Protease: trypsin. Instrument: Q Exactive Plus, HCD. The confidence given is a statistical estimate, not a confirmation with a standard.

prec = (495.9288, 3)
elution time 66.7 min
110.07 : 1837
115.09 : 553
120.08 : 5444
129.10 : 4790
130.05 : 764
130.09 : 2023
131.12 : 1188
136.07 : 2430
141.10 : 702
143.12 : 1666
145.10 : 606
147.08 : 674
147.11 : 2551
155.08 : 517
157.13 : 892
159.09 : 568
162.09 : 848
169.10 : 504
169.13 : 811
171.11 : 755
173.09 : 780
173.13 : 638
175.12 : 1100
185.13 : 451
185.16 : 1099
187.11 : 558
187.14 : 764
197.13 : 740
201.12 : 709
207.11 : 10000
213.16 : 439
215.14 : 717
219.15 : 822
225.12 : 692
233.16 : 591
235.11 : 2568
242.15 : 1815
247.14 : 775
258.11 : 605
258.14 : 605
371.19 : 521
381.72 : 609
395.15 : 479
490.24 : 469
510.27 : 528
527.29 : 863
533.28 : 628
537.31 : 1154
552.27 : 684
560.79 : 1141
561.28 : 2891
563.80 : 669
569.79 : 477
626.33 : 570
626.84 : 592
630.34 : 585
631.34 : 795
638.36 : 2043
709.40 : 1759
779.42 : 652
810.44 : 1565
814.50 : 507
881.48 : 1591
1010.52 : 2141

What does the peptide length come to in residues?
The peptide is 13 residues long.

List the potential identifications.
  SFLQEATATAYRK (prob. 0.99)

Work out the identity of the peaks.
y1 = 147.11, y4 = 537.31, y5 = 638.36, y6 = 709.40, y7 = 810.44, y8 = 881.48, y9 = 1010.52, y10 2+ = 569.79, y11 2+ = 626.33, b2 = 235.11, y1-H2O = 129.10, y1-NH3 = 130.09, y10-H2O 2+ = 560.79, y10-NH3 2+ = 561.28, a2 = 207.11, internal-AT-CO = 145.10, internal-AT-H2O = 155.08, internal-AT = 173.09, internal-LQ = 242.15, internal-QE = 258.11, internal-LQE = 371.19, immonium F = 120.08, immonium Y = 136.07, y11 2+ M+1 = 626.84

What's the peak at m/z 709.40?
m/z 709.40 represents y6, namely the last 6 residues (ATAYRK), charge 1+.

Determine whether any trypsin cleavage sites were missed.
1 altogether: after R12.